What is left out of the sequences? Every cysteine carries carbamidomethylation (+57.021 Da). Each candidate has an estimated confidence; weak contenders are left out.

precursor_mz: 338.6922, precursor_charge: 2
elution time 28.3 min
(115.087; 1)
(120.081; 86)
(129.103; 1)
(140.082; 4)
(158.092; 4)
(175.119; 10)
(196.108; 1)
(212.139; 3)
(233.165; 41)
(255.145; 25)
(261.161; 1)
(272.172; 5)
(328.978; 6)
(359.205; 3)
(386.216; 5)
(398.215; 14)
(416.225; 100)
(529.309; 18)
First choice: FIGSPR (prob. 98%)
Modified residues: none | Molecular formula: C31H49N9O8 | Precursor error: -0.8 ppm | Share of listed intensity explained: 93% | Cleavages seen: 5 of 5 | Precursor neutral mass: 675.370 Da | Residues the ladder does not order: none
Fragment ions: 120.081 (Imm-F) | 158.092 (y_1-NH3) | 175.119 (y_1) | 233.165 (a_2) | 255.145 (y_2-NH3) | 261.161 (b_2) | 272.172 (y_2) | 359.205 (y_3) | 398.215 (y_4-H2O) | 416.225 (y_4) | 529.309 (y_5)

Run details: Source species: Homo sapiens. Digestion was done with trypsin. The fragments were produced by HCD.